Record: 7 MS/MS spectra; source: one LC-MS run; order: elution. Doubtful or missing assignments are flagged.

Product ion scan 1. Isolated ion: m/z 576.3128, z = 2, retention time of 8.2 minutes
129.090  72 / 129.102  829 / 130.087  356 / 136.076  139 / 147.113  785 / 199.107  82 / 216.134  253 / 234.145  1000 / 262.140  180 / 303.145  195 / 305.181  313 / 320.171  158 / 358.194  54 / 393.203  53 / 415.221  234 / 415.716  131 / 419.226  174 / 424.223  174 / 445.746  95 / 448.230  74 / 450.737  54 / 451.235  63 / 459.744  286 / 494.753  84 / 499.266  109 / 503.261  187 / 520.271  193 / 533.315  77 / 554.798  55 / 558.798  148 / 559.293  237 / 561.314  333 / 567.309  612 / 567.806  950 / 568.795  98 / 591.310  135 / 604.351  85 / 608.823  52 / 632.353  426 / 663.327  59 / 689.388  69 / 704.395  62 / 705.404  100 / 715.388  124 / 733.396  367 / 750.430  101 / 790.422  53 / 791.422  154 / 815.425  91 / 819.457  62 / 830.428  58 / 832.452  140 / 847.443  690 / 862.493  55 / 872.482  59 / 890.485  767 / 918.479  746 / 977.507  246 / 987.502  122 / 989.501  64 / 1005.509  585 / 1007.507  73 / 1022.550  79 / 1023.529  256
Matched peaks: y1 +K at 147.113, y2 +S at 234.145, y3 +A at 305.181, y4 +N at 419.226, y5 +T at 520.271, y6 +A at 591.310, y7 +L at 704.395, y8 +Q at 832.452, b2 +YR at 320.171, b3 +Q at 448.230, b4 +L at 561.314, b5 +A at 632.353, b6 +T at 733.396, b7 +N at 847.443, b7^2 at 424.223, b8 +A at 918.479, b8^2 at 459.744, b9 +S at 1005.509, b9^2 at 503.261, y1-H2O at 129.102, y1-NH3 at 130.087, y2-H2O at 216.134, y8-NH3 at 815.425, b2-NH3 at 303.145, b6-H2O at 715.388, b6-H2O^2 at 358.194, b7-H2O^2 at 415.221, b7-NH3^2 at 415.716, b8-H2O^2 at 450.737, b8-NH3^2 at 451.235, b9-H2O at 987.502, a4 at 533.315, a6 at 705.404, a8 at 890.485, parent-H2O^2 at 567.309, immonium Y at 136.076
Candidate: YRQLATNASK [very strong, 99%]

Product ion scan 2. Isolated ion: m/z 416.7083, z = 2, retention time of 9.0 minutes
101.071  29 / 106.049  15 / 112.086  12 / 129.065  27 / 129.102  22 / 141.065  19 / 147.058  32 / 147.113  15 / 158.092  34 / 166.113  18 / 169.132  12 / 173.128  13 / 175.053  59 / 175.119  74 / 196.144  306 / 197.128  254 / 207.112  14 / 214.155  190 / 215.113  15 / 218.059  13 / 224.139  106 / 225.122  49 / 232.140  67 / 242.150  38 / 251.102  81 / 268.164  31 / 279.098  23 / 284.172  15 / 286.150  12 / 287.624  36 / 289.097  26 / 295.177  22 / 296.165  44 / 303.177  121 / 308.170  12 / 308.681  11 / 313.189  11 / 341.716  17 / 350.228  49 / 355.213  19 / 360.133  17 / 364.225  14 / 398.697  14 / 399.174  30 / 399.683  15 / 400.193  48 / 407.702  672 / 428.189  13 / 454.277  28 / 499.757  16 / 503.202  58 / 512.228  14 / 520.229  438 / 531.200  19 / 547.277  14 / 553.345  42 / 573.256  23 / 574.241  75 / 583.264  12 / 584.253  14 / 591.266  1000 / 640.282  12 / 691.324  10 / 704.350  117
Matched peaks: y1 +R at 175.119, y2 +G at 232.140, y3 +A at 303.177, y5 +CN at 520.229, y6 +A at 591.266, y7 +L at 704.350, b2 +QL at 242.150, b3 +A at 313.189, y1-NH3 at 158.092, y2-NH3 at 215.113, y3-NH3 at 286.150, y4-NH3 at 400.193, y5-NH3 at 503.202, y6-NH3 at 574.241, y6-NH3^2 at 287.624, b2-H2O at 224.139, b2-NH3 at 225.122, b3-H2O at 295.177, b4-NH3 at 399.174, b5-H2O at 512.228, b6-H2O at 583.264, b6-NH3 at 584.253, b7-H2O at 640.282, a1 at 101.071, a2 at 214.155, parent-H2O^2 at 407.702, internal-AG at 129.065, internal-AC-CO at 147.058, internal-AC at 175.053, internal-CN at 218.059, internal-ACN at 289.097, internal-ACNA at 360.133, immonium R-NH3 at 112.086
Candidate: QLACNAGR [very strong, 99%]

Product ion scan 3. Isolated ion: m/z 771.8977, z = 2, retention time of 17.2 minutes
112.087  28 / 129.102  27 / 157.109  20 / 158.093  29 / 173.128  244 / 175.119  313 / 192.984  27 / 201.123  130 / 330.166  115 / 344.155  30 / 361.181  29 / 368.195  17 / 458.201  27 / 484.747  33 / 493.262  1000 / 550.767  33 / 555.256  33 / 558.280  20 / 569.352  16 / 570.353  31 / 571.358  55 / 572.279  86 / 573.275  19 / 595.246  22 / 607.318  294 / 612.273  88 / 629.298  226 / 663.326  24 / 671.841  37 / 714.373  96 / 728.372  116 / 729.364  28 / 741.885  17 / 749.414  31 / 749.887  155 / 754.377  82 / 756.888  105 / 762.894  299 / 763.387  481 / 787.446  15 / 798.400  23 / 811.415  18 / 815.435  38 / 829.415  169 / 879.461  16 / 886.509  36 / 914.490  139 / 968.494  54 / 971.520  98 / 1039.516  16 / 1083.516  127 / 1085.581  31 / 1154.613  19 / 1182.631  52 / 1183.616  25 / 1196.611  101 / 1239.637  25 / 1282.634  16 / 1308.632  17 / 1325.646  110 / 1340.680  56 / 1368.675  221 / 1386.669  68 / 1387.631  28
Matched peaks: y1 +R at 175.119, y3 +GE at 361.181, y5 +PN at 572.279, y6 +G at 629.298, y7 +V at 728.372, y8 +T at 829.415, y9^2 +R at 493.262, y10^2 +D at 550.767, y11^2 +L at 607.318, y12^2 +E at 671.841, b2 +SI at 201.123, b3 +E at 330.166, b5 +LD at 558.280, b6 +R at 714.373, b7 +T at 815.435, b8 +V at 914.490, b9 +G at 971.520, b11 +PN at 1182.631, b12 +G at 1239.637, b13 +E at 1368.675, y1-H2O at 157.109, y1-NH3 at 158.093, y3-NH3 at 344.155, y4-NH3 at 458.201, y5-NH3 at 555.256, y6-NH3 at 612.273, y8-H2O at 811.415, y9-NH3 at 968.494, y9-NH3^2 at 484.747, y10-NH3 at 1083.516, y11-NH3 at 1196.611, y12-NH3 at 1325.646, y12-NH3^2 at 663.326, b7-NH3 at 798.400, a2 at 173.128, a11 at 1154.613, a13 at 1340.680, parent-H2O^2 at 762.894, parent-NH3^2 at 763.387, internal-VGPN at 368.195, immonium R-NH3 at 112.087
Candidate: SIELDRTVGPNGER [very strong, 99%]

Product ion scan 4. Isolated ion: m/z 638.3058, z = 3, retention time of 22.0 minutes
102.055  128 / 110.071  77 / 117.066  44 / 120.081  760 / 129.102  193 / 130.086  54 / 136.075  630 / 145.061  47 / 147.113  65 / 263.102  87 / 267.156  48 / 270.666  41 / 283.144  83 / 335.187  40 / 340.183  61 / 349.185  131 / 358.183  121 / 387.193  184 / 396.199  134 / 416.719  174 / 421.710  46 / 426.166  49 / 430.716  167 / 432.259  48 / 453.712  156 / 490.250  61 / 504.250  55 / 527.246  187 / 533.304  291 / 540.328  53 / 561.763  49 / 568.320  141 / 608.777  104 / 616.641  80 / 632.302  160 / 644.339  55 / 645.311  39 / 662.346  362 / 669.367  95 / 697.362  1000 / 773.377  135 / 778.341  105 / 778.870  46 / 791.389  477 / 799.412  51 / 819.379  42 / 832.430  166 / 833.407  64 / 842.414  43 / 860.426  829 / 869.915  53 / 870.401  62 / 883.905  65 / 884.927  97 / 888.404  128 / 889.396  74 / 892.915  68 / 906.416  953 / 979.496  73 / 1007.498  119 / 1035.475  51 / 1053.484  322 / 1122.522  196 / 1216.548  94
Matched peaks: y1 +K at 147.113, y3 +RE at 432.259, y4 +T at 533.304, y4^2 at 267.156, y5 +E at 662.346, y6 +E at 791.389, y6^2 at 396.199, y7 +D at 906.416, y7^2 at 453.712, y8 +F at 1053.484, y8^2 at 527.246, y9 +Y at 1216.548, y9^2 at 608.777, y14^2 at 884.927, b2 +GS at 145.061, b4 +GR at 358.183, b6 +PL at 568.320, b7 +E at 697.362, b7^2 at 349.185, b8 +Y at 860.426, b8^2 at 430.716, b9 +F at 1007.498, b9^2 at 504.250, b10 +D at 1122.522, b10^2 at 561.763, b14^2 at 819.379, b15^2 +E at 883.905, y1-H2O at 129.102, y1-NH3 at 130.086, y5-H2O at 644.339, y6-H2O at 773.377, y6-H2O^2 at 387.193, y7-H2O at 888.404, y7-NH3 at 889.396, y8-H2O at 1035.475, b7-H2O^2 at 340.183, b8-H2O at 842.414, b8-H2O^2 at 421.710, a2 at 117.066, a6 at 540.328, a7 at 669.367, a8 at 832.430, a9 at 979.496, parent-H2O^3 at 632.302, internal-FD at 263.102, internal-YFD at 426.166, immonium E at 102.055, immonium F at 120.081, immonium Y at 136.075
Candidate: GSGRPLEYFDEETREK [very strong, 99%]

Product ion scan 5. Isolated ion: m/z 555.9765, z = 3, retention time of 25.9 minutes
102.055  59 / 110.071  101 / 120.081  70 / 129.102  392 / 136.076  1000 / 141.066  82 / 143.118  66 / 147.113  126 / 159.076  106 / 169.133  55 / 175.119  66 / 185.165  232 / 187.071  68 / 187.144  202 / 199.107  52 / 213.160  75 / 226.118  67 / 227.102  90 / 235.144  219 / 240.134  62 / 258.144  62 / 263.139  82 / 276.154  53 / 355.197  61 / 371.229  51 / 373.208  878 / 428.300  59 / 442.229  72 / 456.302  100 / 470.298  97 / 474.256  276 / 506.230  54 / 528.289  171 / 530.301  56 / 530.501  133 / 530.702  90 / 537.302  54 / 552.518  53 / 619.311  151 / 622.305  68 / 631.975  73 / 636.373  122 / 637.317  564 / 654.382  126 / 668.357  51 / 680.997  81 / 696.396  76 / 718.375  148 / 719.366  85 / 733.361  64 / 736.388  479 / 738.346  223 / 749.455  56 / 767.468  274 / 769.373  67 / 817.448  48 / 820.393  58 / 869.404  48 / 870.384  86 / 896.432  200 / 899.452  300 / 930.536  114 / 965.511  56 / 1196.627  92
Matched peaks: y1 +K at 147.113, y2 +E at 276.154, y3 +P at 373.208, y4 +T at 474.256, y5 +Y at 637.317, y6 +V at 736.388, y7 +Y at 899.452, y10 +PSL at 1196.627, b2 +VI at 213.160, b4 +KE at 470.298, b6 +PS at 654.382, b7 +L at 767.468, b8 +Y at 930.536, y1-H2O at 129.102, y2-H2O at 258.144, y3-H2O at 355.197, y5-H2O at 619.311, y6-H2O at 718.375, y6-NH3 at 719.366, b6-H2O at 636.373, b7-H2O at 749.455, a2 at 185.165, internal-TP at 199.107, internal-EP at 227.102, internal-YV-CO at 235.144, internal-YV at 263.139, internal-IKE at 371.229, internal-KEPS at 442.229, immonium E at 102.055, immonium Y at 136.076
Candidate: VIKEPSLYVYTPEK [very strong, 99%]

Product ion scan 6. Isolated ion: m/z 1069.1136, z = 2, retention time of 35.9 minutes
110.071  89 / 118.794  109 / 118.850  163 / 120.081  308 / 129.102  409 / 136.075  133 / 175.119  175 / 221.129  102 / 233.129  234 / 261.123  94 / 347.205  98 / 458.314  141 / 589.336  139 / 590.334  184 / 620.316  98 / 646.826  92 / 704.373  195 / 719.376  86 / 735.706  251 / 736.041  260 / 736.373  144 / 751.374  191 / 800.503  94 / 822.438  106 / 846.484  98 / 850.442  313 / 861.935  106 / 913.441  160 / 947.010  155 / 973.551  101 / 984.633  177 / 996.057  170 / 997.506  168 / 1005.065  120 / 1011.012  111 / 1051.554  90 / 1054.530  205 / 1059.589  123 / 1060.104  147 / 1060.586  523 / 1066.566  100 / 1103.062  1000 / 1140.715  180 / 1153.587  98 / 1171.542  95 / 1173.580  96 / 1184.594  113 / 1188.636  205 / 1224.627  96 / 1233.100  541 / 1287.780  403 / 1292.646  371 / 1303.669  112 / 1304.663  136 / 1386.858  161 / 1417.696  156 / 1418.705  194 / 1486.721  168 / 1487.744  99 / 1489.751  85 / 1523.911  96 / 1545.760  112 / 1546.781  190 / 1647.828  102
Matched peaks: y7 at 800.503, y9 +AI at 984.633, y11 +GV at 1140.715, y12 +F at 1287.780, y13 +V at 1386.858, y14 +H at 1523.911, b8 at 751.374, b9 +V at 850.442, b10 +F at 997.506, b11 +G at 1054.530, b12 +V at 1153.587, b13 +A at 1224.627, b20^2 at 996.057, a2 at 129.102, parent-H2O^2 at 1060.104, parent-NH3^2 at 1060.586, immonium H at 110.071, immonium F at 120.081
Candidate: GVGELASHVFGVAISRPTLVK [strong, 90%]

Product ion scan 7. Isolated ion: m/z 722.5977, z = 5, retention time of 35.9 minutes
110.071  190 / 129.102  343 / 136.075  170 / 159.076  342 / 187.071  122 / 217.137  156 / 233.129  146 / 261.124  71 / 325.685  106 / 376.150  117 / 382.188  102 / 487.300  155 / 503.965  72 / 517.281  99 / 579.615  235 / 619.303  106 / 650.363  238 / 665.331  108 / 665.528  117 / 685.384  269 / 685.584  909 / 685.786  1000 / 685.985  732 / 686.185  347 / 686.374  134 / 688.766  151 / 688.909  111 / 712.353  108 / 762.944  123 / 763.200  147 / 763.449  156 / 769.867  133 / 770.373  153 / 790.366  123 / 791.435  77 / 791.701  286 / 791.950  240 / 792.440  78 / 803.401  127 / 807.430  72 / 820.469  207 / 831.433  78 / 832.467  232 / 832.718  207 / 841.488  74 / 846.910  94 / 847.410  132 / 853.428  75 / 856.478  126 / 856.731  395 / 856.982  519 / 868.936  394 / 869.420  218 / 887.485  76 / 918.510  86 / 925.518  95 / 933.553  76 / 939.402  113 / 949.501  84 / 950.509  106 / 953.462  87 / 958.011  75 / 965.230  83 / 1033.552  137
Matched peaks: y4 at 487.300, y5 +Y at 650.363, y5^2 at 325.685, y6 +I at 763.449, y7 +G at 820.469, y8 +L at 933.553, y13^3 at 503.965, y30^5 at 685.384, b2 +DA at 187.071, b26^3 at 949.501, a2 at 159.076, immonium Y at 136.075, y30^5 isotope at 685.584, y30^5 2nd isotope at 685.786, y30^5 3rd isotope at 685.985
Candidate: DAPYDGVLEKPLRITGMKDFKTSLLGIYSKPR [weak, 60%]; alternatively something else [weak, 40%]

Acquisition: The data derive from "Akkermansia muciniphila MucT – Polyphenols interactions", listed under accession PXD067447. Source species: Akkermansia muciniphila ATCC BAA-835. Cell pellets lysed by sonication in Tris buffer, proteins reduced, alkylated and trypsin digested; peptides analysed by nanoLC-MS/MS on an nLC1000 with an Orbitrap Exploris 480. Sample conditions: strain: MucT (ATCC BAA-835); material: cells; medium: basal medium; treatment: vehicle control; time: 21 h. Proteins were proteolysed with trypsin. Instrument used: Orbitrap Exploris 480. Fragmentation used: HCD.